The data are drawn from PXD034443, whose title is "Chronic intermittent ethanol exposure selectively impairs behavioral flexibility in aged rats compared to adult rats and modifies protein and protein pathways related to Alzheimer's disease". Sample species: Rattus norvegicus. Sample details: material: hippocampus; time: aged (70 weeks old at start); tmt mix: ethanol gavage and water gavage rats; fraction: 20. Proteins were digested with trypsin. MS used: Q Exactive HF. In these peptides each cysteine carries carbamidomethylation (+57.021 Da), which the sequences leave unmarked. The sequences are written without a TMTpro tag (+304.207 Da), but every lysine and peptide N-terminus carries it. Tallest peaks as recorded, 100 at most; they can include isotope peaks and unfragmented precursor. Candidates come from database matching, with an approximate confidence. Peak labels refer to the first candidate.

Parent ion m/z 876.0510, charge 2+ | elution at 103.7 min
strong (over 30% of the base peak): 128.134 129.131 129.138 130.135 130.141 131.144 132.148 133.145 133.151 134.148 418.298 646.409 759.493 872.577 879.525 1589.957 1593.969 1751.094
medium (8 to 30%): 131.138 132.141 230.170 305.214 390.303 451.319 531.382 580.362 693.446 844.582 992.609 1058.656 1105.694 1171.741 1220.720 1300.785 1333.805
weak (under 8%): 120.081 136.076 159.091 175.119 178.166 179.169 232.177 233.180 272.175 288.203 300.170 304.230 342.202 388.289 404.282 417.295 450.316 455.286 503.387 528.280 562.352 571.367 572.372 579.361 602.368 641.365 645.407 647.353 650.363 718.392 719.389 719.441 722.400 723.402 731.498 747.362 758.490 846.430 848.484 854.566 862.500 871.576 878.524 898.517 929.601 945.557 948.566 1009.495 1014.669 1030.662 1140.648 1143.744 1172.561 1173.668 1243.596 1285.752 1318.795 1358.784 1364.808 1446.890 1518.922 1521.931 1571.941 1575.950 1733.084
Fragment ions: 451.319 = y1, 580.362 = y2, 693.446 = y3, 879.525 = y4, 992.609 = y5, 1105.694 = y6, 1220.720 = y7, 1333.805 = y8, 418.298 = b1, 531.382 = b2, 646.409 = b3, 759.493 = b4, 872.577 = b5, 1058.656 = b6, 1171.741 = b7, 1300.785 = b8, 562.352 = y2-H2O, 862.500 = y4-NH3, 854.566 = b5-H2O, 390.303 = a1, 503.387 = a2, 731.498 = a4, 844.582 = a5, 1030.662 = a6, 1143.744 = a7, 1751.094 = p, 272.175 = int. IW-CO, 300.170 = int. IW, 342.202 = int. LDL, 455.286 = int. LDLI, 528.280 = int. DLIW, 159.091 = W immonium, 305.214 = cleaved tag, 128.134 = reporter, 129.131 = reporter, 129.138 = reporter, 130.135 = reporter, 130.141 = reporter, 131.138 = reporter, 131.144 = reporter, 132.141 = reporter, 132.148 = reporter, 133.145 = reporter, 133.151 = reporter, 134.148 = reporter
Proposed sequence: LLDLIWLEK
Conf.: high
Not ruled out: none
PTMs: only the fixed ones
Molecular formula: C72[13C]14H141N13[15N]4O20
Theoretical neutral mass: 1750.0890 Da
Matched intensity: 84%
Bonds covered: 8 of 8
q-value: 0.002
Precursor neutral mass: 1750.087 Da
Termini: one end was not made by the enzyme
Residues the ladder does not order: none